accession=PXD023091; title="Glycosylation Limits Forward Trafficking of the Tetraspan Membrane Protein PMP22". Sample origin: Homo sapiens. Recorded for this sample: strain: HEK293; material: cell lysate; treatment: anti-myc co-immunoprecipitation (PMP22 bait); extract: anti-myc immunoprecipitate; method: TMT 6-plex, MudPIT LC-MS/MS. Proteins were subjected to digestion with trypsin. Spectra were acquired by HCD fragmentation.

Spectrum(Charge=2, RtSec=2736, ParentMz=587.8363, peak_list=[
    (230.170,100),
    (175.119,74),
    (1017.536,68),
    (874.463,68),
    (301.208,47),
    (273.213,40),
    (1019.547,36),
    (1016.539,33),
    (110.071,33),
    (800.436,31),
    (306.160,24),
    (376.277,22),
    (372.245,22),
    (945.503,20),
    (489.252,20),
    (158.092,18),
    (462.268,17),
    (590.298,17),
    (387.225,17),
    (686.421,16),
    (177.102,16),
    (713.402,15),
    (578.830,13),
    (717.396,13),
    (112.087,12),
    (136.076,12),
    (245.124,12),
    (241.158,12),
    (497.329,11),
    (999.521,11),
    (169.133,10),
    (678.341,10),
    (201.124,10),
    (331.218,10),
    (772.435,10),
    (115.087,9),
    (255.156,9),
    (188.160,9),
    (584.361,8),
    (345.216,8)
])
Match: [+229.1629]-APVSESLSR
ID confidence: 99%
PTMs: a TMT 6/10/11-plex tag on the N-terminus
Molecular formula: C47[13C]4H88N13[15N]O17
Calculated monoisotopic mass: 1173.6556 Da
Mass error: +2.0 ppm
Explained intensity: 52%
Bonds covered: 6 of 8
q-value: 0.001
Protein's organism: Homo sapiens
Measured neutral mass: 1173.658 Da
Residues whose order the peaks leave open: P2-V3, L7-S8
Matched peaks: 230.170 [intact tag] | 175.119 [y1] | 874.463 [y8] | 301.208 [b1] | 273.213 [a1] | 800.436 [b6] | 158.092 [y1-NH3] | 462.268 [y4] | 713.402 [b5] | 578.830 [parent-H2O 2+] | 112.087 [immonium R-NH3] | 245.124 [y2-NH3] | 497.329 [b3] | 678.341 [y6] | 772.435 [a6] | 584.361 [b4]